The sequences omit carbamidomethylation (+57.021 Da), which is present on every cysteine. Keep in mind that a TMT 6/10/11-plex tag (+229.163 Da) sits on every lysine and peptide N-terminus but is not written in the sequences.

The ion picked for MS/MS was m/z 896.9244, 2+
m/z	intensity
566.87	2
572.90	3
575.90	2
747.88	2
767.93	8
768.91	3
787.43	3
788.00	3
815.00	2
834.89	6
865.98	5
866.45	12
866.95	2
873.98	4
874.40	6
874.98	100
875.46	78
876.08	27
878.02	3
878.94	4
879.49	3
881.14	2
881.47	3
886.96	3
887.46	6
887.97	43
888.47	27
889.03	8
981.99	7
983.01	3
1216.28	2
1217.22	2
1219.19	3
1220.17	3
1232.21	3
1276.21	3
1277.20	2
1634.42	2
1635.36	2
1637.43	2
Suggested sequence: no reliable match
Neutral mass: 1791.834 Da

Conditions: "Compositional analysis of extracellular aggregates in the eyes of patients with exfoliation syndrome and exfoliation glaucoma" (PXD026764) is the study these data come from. In terms of species, the sample is from Homo sapiens. Capsules decellularized, lysed in SDS, S-trap trypsin digestion, TMT 11-plex labeling, pH 9 reversed-phase step elution by ACN percentage, then low-pH C18 nanoLC on Orbitrap Fusion with MS3 reporter detection. Sample conditions: material: lens capsule; fraction: 21% acetonitrile elution step. Proteins were digested with trypsin. The instrument in this experiment was Orbitrap Fusion; ions were fragmented by CID. Fragment m/z values are accurate only to about 0.5.